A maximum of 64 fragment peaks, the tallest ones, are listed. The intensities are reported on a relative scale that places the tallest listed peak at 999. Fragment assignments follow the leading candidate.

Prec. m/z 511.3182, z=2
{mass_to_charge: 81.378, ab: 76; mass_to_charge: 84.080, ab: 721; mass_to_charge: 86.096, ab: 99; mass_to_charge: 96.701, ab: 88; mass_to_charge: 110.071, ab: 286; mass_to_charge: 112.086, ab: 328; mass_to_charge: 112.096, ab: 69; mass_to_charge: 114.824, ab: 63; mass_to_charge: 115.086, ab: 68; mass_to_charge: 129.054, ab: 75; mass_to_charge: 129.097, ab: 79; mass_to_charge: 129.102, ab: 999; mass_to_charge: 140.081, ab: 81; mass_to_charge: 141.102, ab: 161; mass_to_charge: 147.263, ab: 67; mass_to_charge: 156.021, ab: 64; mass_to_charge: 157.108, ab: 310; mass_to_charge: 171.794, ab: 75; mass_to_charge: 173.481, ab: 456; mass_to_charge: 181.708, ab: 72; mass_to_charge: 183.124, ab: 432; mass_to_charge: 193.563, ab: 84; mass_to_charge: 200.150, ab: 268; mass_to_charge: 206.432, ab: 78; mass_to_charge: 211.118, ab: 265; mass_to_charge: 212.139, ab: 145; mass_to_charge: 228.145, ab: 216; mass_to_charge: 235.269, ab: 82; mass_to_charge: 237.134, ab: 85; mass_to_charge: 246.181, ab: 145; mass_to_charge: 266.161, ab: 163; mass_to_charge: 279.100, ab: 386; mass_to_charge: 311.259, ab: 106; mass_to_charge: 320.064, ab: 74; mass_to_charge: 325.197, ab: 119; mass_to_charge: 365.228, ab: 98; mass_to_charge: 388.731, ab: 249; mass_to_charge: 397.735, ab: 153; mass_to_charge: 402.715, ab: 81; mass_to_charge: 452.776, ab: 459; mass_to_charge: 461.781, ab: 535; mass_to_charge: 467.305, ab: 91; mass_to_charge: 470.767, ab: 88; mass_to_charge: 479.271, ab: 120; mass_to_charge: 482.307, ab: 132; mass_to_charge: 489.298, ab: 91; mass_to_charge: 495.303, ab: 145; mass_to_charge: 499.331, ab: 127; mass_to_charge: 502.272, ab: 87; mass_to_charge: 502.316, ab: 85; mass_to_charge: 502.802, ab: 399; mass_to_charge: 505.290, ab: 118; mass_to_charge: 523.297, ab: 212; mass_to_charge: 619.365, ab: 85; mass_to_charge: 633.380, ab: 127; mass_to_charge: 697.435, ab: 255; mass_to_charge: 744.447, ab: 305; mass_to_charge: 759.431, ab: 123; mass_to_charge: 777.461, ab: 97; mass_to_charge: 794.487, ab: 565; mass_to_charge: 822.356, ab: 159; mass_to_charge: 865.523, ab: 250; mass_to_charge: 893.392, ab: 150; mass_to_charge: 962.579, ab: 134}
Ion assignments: 84.080 -> imm(K-NH3); 794.487 -> y7; 452.776 -> b8++; 502.802 -> precursor-NH3++; 112.086 -> imm(R-NH3); 200.150 -> a2; 211.118 -> b2-NH3; 697.435 -> y6; 865.523 -> y8; 388.731 -> b7++; 228.145 -> b2; 523.297 -> b5; 246.181 -> y2; 495.303 -> a5; 482.307 -> y4-NH3; 499.331 -> y4; 759.431 -> b7-NH3; 325.197 -> b3; 505.290 -> b5-H2O; 777.461 -> y7-NH3
Ranking:
1. RAPPTPRKV (0.99)
Elemental formula: C45H80N16O11
Theoretical neutral mass: 1020.6192 Da
Intensity explained: 42%
Protein: PHD finger protein 10 (PHF10, Q8WUB8)
Position in protein: 480-488
Organism: Homo sapiens
Measured neutral mass: 1020.622 Da
Order not shown by the fragments: P4-T5, P6-R7

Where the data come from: Sample origin: Homo sapiens. Sample conditions: run type: fraction series; strain: SK-N-MC expressing HLA-A*02:01; material: cells; health: Ewing sarcoma; treatment: interferon gamma; dose: 100 IU/mL; time: 24 h; extract: HLA class I peptides (bb7.2 immunoprecipitation); fraction: 9. These are peptides measured without any protease digest. Tandem mass spectra were obtained on Orbitrap Fusion by means of HCD fragmentation.